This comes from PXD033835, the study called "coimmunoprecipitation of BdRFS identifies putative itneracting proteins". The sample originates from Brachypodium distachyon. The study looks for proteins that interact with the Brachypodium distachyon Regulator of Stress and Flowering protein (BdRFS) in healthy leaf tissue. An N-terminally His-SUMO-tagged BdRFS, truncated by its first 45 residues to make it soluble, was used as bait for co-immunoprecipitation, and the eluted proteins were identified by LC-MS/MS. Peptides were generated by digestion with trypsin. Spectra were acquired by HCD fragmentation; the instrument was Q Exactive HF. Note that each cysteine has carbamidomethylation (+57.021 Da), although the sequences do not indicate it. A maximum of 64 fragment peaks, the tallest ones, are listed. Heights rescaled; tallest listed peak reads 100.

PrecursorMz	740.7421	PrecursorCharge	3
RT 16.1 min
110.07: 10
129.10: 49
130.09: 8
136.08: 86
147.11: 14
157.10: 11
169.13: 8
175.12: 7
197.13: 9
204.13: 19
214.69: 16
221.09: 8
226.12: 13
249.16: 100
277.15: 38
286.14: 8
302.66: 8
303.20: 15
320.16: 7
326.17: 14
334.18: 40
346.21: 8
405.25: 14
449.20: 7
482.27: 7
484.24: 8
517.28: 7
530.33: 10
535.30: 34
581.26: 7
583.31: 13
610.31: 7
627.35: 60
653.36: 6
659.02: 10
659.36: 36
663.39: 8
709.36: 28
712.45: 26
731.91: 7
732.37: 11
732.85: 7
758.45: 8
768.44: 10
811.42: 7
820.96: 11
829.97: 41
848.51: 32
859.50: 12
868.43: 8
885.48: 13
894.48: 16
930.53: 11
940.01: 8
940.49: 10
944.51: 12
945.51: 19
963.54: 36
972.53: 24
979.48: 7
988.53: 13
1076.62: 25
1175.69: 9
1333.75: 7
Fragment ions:
m/z 147.11: y1
m/z 535.30: y5
m/z 663.39: y6
m/z 848.51: y8
m/z 963.54: y9
m/z 1076.62: y10
m/z 1175.69: y11
m/z 1333.75: y13
m/z 731.91: y14++
m/z 829.97: y16++
m/z 894.48: y17++
m/z 972.53: y19++
m/z 277.15: b2
m/z 334.18: b3
m/z 129.10: y1-H2O
m/z 130.09: y1-NH3
m/z 820.96: y16-H2O++
m/z 885.48: y17-H2O++
m/z 249.16: a2
m/z 157.10: int GV
m/z 169.13: int PV-CO
m/z 197.13: int PV
m/z 221.09: int YG
m/z 286.14: int GVE
m/z 320.16: int YGV
m/z 326.17: int VEP
m/z 449.20: int YGVE
m/z 484.24: int PVESA
m/z 583.31: int PVESAV
m/z 110.07: imm(H)
m/z 136.08: imm(Y)
Potential peptides:
#1 LYGVEPVESAVLN(deam)GKKPGPHK [very high, 99%]
Modified residues: deamidation on N13
Monoisotopic mass: 2219.1950 Da
Bond coverage: 13 of 20
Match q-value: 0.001
Protein match: Cysteine synthase (LOC100834135, A0A0Q3HC79)
Taxon: Brachypodium distachyon
Observed mass: 2219.204 Da
Order not shown by the fragments: L1-Y2, P6-V7, S9-A10, G14-K15, P17-H20